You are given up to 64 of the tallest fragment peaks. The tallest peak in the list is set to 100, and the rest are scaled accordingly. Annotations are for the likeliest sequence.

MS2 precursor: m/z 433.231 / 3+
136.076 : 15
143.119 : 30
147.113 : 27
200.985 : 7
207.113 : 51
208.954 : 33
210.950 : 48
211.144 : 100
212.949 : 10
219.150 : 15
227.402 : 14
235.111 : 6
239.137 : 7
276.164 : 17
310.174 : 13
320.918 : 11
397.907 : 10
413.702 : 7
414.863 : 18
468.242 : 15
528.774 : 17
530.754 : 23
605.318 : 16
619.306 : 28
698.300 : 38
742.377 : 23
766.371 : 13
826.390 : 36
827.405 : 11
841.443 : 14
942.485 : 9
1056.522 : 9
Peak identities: y1 147.113 | y5 605.318 | y6 742.377 | y7 841.443 | y8 942.485 | y9 1056.522 | y9++ 528.774
Candidate: AGINTVHDLTEK (0.99)
Modified residues: none | Formula: C55H92N16O20 | Explained intensity: 17% | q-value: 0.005 | Protein's organism: Streptococcus pneumoniae | Neutral mass: 1296.671 Da | Order taken from the database: A1-I3, D8-E11

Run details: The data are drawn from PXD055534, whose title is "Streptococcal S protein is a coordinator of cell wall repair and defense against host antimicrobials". Organism(s): Streptococcus pneumoniae D39. Recorded for this sample: strain: D39; material: cell lysate; medium: C+Y medium; time: exponential phase (OD600 0.2); extract: GFP-Trap pull-down. Digest: trypsin. Instrument of acquisition: Orbitrap Exploris 480.